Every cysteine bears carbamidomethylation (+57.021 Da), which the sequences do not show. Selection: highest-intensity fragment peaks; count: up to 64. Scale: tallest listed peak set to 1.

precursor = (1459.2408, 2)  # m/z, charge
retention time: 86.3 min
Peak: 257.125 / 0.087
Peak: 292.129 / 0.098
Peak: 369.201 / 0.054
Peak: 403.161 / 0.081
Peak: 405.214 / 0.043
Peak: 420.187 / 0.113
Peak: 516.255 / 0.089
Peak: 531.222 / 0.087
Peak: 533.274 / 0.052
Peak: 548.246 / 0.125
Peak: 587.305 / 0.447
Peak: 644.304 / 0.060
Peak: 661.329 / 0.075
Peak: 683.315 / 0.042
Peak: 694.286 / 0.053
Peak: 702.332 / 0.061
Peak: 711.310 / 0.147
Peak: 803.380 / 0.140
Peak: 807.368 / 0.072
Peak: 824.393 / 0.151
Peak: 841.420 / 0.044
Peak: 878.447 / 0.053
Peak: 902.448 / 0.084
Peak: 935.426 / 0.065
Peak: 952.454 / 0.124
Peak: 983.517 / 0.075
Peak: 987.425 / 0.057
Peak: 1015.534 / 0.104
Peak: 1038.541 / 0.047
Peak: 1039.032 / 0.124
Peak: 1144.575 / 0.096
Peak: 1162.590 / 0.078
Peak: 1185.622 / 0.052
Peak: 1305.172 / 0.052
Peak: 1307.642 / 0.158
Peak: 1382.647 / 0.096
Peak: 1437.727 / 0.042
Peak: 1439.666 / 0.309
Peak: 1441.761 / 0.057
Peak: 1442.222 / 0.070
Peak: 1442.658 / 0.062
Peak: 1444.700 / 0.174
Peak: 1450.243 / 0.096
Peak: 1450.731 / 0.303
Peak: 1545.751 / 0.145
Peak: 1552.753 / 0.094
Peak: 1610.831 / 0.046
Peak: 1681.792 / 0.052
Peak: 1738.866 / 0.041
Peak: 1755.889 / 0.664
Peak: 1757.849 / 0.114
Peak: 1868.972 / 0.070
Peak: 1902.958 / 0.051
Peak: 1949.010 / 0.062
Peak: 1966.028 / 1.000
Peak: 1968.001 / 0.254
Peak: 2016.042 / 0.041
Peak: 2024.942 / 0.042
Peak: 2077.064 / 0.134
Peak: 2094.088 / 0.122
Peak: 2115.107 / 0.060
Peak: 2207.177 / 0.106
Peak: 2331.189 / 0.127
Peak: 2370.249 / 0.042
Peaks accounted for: 369.201: y3 | 587.305: y5 | 702.332: y6 | 803.380: y7 | 902.448: y8 | 1015.534: y9 | 1144.575: y10 | 1307.642: y11 | 1444.700: y12 | 1545.751: y13 | 1755.889: y15 | 878.447: y15²⁺ | 1868.972: y16 | 1966.028: y17 | 983.517: y17²⁺ | 2094.088: y18 | 2207.177: y19 | 2370.249: y20 | 1185.622: y20²⁺ | 292.129: b2 | 420.187: b3 | 548.246: b4 | 711.310: b5 | 824.393: b6 | 952.454: b7 | 1162.590: b9 | 1610.831: b13 | 1902.958: b15 | 2016.042: b16 | 2115.107: b17 | 2331.189: b19 | 1738.866: y15-NH3 | 1949.010: y17-NH3 | 2077.064: y18-NH3 | 1038.541: y18-H2O²⁺ | 1039.032: y18-NH3²⁺ | 1305.172: y22-NH3²⁺ | 403.161: b3-NH3 | 531.222: b4-NH3 | 694.286: b5-NH3 | 807.368: b6-NH3 | 935.426: b7-NH3 | 683.315: a5 | 1450.243: prec-H2O²⁺ | 1450.731: prec-NH3²⁺ | 257.125: internal QQ | 405.214: internal QYL | 533.274: internal QQYL
Candidate peptides:
  YQQQYLQPLPLTHYELVTDAFGHR	confident
PTMs: none
Chemical formula: C135H197N35O38
Explained intensity: 80%
Bonds covered: 18 of 23
Protein's organism: Homo sapiens
Stretches of unproven order: Y1-Q2, P10-L11, A20-F21, G22-R24

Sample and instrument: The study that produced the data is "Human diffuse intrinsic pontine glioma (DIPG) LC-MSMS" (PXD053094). Species: Homo sapiens. The enzyme used for digestion was trypsin. These are HCD spectra acquired on Q Exactive HF.